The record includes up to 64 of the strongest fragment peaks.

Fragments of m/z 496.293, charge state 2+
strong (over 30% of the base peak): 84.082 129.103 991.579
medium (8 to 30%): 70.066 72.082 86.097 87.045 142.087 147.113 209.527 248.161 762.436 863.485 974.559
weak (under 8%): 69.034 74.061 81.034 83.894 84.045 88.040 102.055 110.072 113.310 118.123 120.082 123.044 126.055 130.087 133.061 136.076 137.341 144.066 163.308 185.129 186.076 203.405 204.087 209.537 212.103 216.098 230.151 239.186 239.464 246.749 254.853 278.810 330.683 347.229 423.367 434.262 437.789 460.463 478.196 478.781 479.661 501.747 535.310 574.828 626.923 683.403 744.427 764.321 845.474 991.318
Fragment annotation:
y1: 147.113
y2: 248.161
y3: 347.229
y4: 434.262
y5: 535.310
y7: 762.436
y8: 863.485
b2: 230.151
b7: 744.427
b8: 845.474
y1-H2O: 129.103
y1-NH3: 130.087
p: 991.579
immonium V: 72.082
immonium T: 74.061
immonium K-NH3: 84.082
immonium L/I: 86.097
Sequence: KTNLTSVTK (prob. 99%)
Theoretical neutral mass: 990.5710 Da; Share of listed intensity explained: 62%; From protein: Huntingtin (HTT, P42858); Position in protein: 1402-1410

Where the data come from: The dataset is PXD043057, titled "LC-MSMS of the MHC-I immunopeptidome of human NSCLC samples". Taxonomy: Homo sapiens. Sample conditions: material: lung tumor tissue; clinical group: non-small cell lung carcinoma; extract: MHC class I immunoprecipitation (W6/32), eluted peptides. Enzyme: none (no digestion step). What were the spectra measured on? orbitrap.